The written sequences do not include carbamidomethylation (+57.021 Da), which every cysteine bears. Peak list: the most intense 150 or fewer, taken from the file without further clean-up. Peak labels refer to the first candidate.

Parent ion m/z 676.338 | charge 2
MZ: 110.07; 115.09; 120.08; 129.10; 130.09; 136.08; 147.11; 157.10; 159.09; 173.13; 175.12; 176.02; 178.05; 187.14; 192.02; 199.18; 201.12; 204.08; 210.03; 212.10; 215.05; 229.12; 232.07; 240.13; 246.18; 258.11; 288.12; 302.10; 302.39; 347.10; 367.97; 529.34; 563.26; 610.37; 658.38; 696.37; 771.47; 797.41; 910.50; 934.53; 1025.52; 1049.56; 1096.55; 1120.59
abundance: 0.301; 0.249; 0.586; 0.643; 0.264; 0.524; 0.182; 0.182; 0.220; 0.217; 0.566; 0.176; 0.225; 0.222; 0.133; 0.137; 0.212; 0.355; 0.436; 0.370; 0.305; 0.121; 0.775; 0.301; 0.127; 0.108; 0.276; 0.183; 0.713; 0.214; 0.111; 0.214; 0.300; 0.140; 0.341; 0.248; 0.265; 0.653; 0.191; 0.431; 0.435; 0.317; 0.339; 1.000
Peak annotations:
mz,ion
175.12,y1 +R
529.34,y4 +QLL
658.38,y5 +E
771.47,y6 +L
934.53,y7 +Y
1049.56,y8 +D
1120.59,y9 +A
232.07,b2 +AC
204.08,a2
347.10,internal-CAD
136.08,immonium Y
Candidates, best first: {"ACADYLEQLLR": "99%"}
Elemental formula: C58H94N16O19S
Monoisotopic mass: 1350.6602 Da
Intensity explained: 35%
Cleavages seen: 7 of 10
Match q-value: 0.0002
Residues whose order the peaks leave open: A1-C2, Q8-L10

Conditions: The protease here was trypsin. The instrument was Orbitrap Fusion. Peaks come from MaxQuant's processed lists, in which most multiply charged fragments are given as 1+.